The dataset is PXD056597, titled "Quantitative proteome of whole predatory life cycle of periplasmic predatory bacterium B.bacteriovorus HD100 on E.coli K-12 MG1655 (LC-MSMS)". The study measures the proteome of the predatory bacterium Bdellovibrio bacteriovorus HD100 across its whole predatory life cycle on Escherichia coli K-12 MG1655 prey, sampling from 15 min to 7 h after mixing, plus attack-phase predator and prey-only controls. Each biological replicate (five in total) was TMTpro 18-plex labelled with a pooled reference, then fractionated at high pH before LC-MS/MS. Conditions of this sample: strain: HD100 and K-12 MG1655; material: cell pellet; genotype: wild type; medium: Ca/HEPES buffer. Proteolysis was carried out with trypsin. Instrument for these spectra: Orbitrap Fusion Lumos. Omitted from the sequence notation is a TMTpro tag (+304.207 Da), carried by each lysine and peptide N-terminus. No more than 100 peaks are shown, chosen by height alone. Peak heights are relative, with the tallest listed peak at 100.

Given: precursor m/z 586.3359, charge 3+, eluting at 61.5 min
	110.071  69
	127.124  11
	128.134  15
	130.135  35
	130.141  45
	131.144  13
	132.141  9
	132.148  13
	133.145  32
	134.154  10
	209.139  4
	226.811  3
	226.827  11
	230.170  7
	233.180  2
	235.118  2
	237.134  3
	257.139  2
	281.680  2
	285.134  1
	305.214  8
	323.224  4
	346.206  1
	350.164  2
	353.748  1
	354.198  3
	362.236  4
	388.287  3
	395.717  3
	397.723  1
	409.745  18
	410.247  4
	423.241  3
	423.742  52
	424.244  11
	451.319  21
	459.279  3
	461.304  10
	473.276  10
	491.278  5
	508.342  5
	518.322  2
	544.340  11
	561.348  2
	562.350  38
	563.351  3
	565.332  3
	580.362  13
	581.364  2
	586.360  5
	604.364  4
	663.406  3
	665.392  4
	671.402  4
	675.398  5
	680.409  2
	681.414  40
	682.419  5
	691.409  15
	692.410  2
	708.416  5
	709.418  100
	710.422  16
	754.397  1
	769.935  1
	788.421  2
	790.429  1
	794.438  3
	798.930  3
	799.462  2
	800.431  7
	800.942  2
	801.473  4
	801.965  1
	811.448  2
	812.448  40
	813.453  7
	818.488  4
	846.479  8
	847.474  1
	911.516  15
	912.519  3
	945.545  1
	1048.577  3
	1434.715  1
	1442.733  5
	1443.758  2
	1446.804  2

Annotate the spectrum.
y1 at 451.319 | y2 at 580.362 | y3 at 681.414 | y4 at 812.448 | y5 at 911.516 | y6 at 1048.577 | b1 at 362.236 | b2 at 461.304 | b3 at 562.350 | b4 at 709.418 | b5 at 846.479 | b5²⁺ at 423.742 | b6 at 945.545 | b6²⁺ at 473.276 | y2-H2O²⁺ at 281.680 | y4-H2O at 794.438 | y4-H2O²⁺ at 397.723 | b3-H2O at 544.340 | b4-H2O at 691.409 | a5 at 818.488 | internal HV-CO at 209.139 | internal HV at 237.134 | internal FH-CO at 257.139 | internal FH at 285.134 | imm H at 110.071 | tag ion at 305.214 | reporter ion at 127.124 | reporter ion at 128.134 | reporter ion at 130.135 | reporter ion at 130.141 | reporter ion at 131.144 | reporter ion at 132.141 | reporter ion at 132.148 | reporter ion at 133.145 | reporter ion at 134.154 | b5²⁺ iso1 at 424.244 | b3 iso1 at 563.351 | y2 iso1 at 581.364 | y3 iso1 at 682.419 | b4-H2O iso1 at 692.410 | b4 iso1 at 710.422 | y4 iso1 at 813.453 | y5 iso1 at 912.519

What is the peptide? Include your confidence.
GVTFHVMTEK
Probability: 99%
Other contenders: none in contention

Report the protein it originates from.
DNA repair protein RecN (recN, Q6MII4), residues 400 to 409.

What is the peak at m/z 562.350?
m/z 562.350 is identified as b3, representing the first 3 residues (GVT), charge 1+.

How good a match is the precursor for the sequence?
Expected m/z 586.3352; deviation +1.1 ppm.